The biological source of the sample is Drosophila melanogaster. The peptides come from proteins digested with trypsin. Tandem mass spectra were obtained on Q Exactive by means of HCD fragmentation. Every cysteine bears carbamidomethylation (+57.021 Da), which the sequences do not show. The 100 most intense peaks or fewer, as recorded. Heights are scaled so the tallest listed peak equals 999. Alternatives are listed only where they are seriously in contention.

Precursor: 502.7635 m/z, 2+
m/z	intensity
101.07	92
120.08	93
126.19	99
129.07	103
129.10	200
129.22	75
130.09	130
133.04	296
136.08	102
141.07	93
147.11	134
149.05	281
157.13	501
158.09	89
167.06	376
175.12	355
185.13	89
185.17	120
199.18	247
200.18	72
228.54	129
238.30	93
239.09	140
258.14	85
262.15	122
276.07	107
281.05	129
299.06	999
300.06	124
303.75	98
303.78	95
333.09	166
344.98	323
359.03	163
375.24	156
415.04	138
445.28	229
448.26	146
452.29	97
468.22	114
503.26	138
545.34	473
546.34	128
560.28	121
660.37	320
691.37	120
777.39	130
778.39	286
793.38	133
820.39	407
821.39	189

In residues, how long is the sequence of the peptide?
Residues: 9.

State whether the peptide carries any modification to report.
None.

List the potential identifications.
ALCDGLISR
Chance of being right: 0.99

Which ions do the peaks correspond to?
| m/z | ion |
|---|---|
| 133.04 | immonium C(cam) |
| 157.13 | a2 |
| 158.09 | y1-17 |
| 175.12 | y1 |
| 185.13 | b2 |
| 262.15 | y2 |
| 333.09 | internal CDG |
| 375.24 | y3 |
| 545.34 | y5 |
| 546.34 | y5 13C |
| 660.37 | y6 |

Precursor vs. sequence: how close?
Compared with the calculated m/z (502.7633), the error amounts to +0.4 ppm.